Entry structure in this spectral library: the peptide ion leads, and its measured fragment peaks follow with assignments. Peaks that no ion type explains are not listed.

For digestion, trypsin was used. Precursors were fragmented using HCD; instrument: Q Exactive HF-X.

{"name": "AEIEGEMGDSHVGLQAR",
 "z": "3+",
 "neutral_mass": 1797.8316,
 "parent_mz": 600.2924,
 "mz_values": [101.073, 102.057, 110.073, 173.095, 175.122, 187.074, 201.090, 215.142, 243.138, 246.160, 314.175, 316.118, 390.734, 434.249, 520.275, 544.329, 585.796, 643.398, 650.318, 678.830, 734.348, 743.351, 780.461, 799.894, 867.491, 1039.545, 1170.590],
 "intensity_values": [174, 230, 200, 665, 150, 84, 999, 314, 276, 79, 145, 86, 74, 137, 233, 659, 401, 319, 96, 821, 335, 577, 138, 278, 165, 184, 70],
 "ann": ["immonium Q", "immonium E", "immonium H", "a2", "y1", "int. EG", "b2", "int. EI-28", "int. EI", "y2", "b3", "int. EGE", "y7^2+", "y8^2+", "y10^2+", "y5", "y11^2+", "y6", "y12^2+", "y13^2+", "y14-18^2+", "y14^2+", "y7", "y15^2+", "y8", "y10", "y11"]}
Match confidence: 0.99